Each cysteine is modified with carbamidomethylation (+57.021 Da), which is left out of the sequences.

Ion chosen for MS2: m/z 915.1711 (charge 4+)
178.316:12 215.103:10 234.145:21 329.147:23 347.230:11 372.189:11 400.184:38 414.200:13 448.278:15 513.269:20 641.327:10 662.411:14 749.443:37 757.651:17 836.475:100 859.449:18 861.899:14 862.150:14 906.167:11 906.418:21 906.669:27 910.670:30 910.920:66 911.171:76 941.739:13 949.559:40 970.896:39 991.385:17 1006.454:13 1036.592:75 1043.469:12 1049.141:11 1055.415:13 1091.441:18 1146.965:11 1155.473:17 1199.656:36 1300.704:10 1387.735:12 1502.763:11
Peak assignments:
| m/z | ion |
|---|---|
| 215.103 | b2 |
| 234.145 | y2 |
| 329.147 | b3 |
| 347.230 | y3 |
| 372.189 | a4 |
| 400.184 | b4 |
| 414.200 | int(DNAL) |
| 448.278 | y4 |
| 513.269 | b5 |
| 641.327 | b6 |
| 662.411 | y6 |
| 749.443 | y7 |
| 836.475 | y8 |
| 859.449 | y16++ |
| 910.670 | p-H2O++++ |
| 910.920 | p-NH3++++ |
| 911.171 | p-NH3++++ 13C |
| 949.559 | y9 |
| 1006.454 | y28+++ |
| 1036.592 | y10 |
| 1049.141 | y29+++ |
| 1199.656 | y11 |
| 1300.704 | y12 |
| 1387.735 | y13 |
| 1502.763 | y14 |
Plausible peptides:
1. VDNALQSGNSQESVTEQDSKDSTYSLSSTLTLSK, carrying a calcium ion in place of two protons (+37.947 Da) at an undetermined site, 0.90
Precursor neutral mass: 3656.655 Da

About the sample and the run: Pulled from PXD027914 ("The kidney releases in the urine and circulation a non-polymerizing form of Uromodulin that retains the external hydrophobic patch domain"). Sample: Homo sapiens. Sample details: method: Orbitrap Fusion Lumos, trypsin digest, EThcD. Proteins were proteolysed with trypsin. Tandem mass spectra were obtained by HCD.